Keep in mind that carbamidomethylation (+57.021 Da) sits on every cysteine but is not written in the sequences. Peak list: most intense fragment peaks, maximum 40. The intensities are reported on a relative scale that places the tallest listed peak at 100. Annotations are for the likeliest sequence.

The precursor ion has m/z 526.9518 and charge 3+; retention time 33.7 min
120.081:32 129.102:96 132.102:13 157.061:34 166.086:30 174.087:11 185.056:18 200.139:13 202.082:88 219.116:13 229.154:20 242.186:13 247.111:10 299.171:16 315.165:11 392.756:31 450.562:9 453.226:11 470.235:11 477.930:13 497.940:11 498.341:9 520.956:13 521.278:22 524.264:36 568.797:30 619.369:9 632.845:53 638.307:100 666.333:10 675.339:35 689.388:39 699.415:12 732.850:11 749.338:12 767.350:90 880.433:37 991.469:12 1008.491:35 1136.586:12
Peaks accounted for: 166.086 -> y1 +F, 453.226 -> y3 +RM, 524.264 -> y4 +A, 638.307 -> y5 +N, 767.350 -> y6 +E, 880.433 -> y7 +I, 1008.491 -> y8 +Q, 1136.586 -> y9 +K, 568.797 -> y9++, 632.845 -> y10++ +K, 689.388 -> y11++ +L, 497.940 -> y12+++ +N, 202.082 -> b2 +SN, 315.165 -> b3 +L, 699.415 -> b6 +KKQ, 749.338 -> y6-H2O, 991.469 -> y8-NH3, 185.056 -> b2-NH3, 174.087 -> a2, 521.278 -> precursor-NH3+++, 242.186 -> internal LK, 498.341 -> internal LKKQ, 120.081 -> imm F
Rank 1: SNLKKQIENARMF (almost certain, 99%)
Molecular formula: C68H115N21O20S; Monoisotopic mass: 1577.8348 Da; Error: -0.8 ppm; Bonds covered: 11 of 12; Source protein: C-1-tetrahydrofolate synthase, cytoplasmic (MTHFD1, P11586); Protein's organism: Homo sapiens

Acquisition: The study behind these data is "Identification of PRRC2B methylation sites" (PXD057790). Taxonomy: Homo sapiens. Conditions of this sample: strain: HEK 293T; extract: chymotrypsin digest. Enzymatic digestion was performed using chymotrypsin. Peptides were fragmented with HCD and the spectra were recorded on Q Exactive.